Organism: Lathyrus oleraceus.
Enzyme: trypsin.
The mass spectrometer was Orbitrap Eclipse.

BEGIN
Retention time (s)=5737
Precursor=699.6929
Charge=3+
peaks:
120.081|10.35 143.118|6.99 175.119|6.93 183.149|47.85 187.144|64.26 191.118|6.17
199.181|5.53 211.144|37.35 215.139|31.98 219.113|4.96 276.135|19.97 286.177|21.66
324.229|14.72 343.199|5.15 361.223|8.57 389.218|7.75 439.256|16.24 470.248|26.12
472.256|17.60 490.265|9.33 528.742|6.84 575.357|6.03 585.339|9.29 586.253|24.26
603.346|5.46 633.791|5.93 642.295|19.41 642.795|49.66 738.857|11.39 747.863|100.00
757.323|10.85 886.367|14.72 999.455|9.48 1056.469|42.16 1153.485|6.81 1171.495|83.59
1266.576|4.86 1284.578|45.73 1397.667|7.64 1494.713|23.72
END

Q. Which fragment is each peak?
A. y1 175.119; y4 470.248; y6 642.295; y7 757.323; y8 886.367; y9 999.455; y10 1056.469; y10(2+) 528.742; y11 1171.495; y11(2+) 586.253; y12 1284.578; y12(2+) 642.795; y13 1397.667; y14 1494.713; y14(2+) 747.863; b2 215.139; b3 286.177; b5 490.265; b6 603.346; y11-H2O 1153.485; y12-H2O 1266.576; y12-H2O(2+) 633.791; y14-H2O(2+) 738.857; b5-H2O 472.256; b6-H2O 585.339; a2 187.144; a6 575.357; int. IP-CO 183.149; int. AF-CO 191.118; int. IP 211.144; int. AF 219.113; int. AFG 276.135; int. IPI 324.229; int. LAFG 389.218; int. PIIN(deam) 439.256; F immonium 120.081

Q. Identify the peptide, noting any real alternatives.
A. TLAFGIPIIN(deam)GLEDGDHSAR
Certainty: 0.99

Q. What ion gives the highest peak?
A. The m/z 747.863 peak is y14(2+), meaning the last 14 residues (PIINGLEDGDHSAR), charge 2+.